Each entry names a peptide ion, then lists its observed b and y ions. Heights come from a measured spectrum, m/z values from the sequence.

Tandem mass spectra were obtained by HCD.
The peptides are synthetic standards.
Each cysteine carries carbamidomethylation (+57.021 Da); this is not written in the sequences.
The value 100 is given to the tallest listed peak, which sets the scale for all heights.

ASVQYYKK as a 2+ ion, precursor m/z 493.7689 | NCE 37
147.113:100 y(1); 159.076:30 b(2); 258.145:12 b(3); 275.208:43 y(2); 365.200:6 y(5)++; 386.203:9 b(4); 414.734:5 y(6)++; 438.271:31 y(3)
458.250:7 y(7)++; 601.334:66 y(4); 729.393:41 y(5); 828.461:20 y(6); 915.493:14 y(7)

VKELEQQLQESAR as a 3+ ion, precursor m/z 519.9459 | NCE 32
167.098:1 y(3)++; 175.119:14 y(1); 228.171:10 b(2); 246.156:7 y(2); 295.648:4 y(5)++; 300.174:2 b(5)++; 333.188:34 y(3); 352.190:3 y(6)++
357.213:6 b(3); 364.203:13 b(6)++; 428.232:8 b(7)++; 462.231:69 y(4); 470.297:7 b(4); 480.249:1 y(8)++; 484.774:1 b(8)++; 590.289:100 y(5)
599.340:12 b(5); 613.325:1 b(10)++; 692.359:2 b(12)++; 703.373:39 y(6); 727.398:11 b(6); 729.881:5 y(12)++; 831.432:7 y(7); 855.457:20 b(7)
959.490:1 y(8); 968.541:4 b(8); 1088.533:1 y(9)

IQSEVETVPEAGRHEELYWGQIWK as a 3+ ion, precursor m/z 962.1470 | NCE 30
147.113:3 y(1); 242.150:56 b(2); 329.182:10 b(3); 333.192:33 y(2); 446.276:12 y(3); 458.225:8 b(4); 557.293:4 b(5); 574.335:2 y(4)
631.356:20 y(5); 817.436:11 y(6); 851.428:3 y(13)++; 886.452:2 b(8); 886.947:13 y(14)++; 952.971:3 b(17)++; 980.499:11 y(7); 999.995:100 y(16)++
1049.529:14 y(17)++; 1093.583:3 y(8); 1100.053:35 y(18)++; 1156.053:17 b(20)++; 1164.574:47 y(19)++; 1214.108:33 y(20)++; 1222.625:3 y(9); 1278.630:12 y(21)++
1322.146:62 y(22)++